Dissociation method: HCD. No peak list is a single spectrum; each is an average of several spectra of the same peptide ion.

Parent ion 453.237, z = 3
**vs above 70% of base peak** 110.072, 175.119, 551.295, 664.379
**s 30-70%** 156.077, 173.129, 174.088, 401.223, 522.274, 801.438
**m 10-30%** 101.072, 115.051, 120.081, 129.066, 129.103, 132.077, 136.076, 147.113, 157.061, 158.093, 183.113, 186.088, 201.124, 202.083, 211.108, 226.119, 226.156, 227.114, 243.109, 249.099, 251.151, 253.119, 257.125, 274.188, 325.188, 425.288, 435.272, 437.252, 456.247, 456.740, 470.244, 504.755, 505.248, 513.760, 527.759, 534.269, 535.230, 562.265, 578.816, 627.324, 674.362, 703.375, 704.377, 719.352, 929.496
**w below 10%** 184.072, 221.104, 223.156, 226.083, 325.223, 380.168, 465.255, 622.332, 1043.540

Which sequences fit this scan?
NSLNQHINYVR (99%)

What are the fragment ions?
101.072: immonium Q
110.072: immonium H
136.076: immonium Y
158.093: y1-NH3
173.129: internal SL-CO
174.088: a2
175.119: y1
183.113: internal SL-H2O
184.072: b2-H2O
201.124: internal SL
202.083: b2
223.156: internal HI-CO
243.109: internal NQ
251.151: internal HI
274.188: y2
380.168: internal NQH
401.223: y6++
437.252: y3
456.740: y7-NH3++
465.255: y7++
513.760: y8-NH3++
522.274: y8++
534.269: y4-NH3
551.295: y4
578.816: y9++
622.332: y10++
664.379: y5
801.438: y6
929.496: y7
1043.540: y8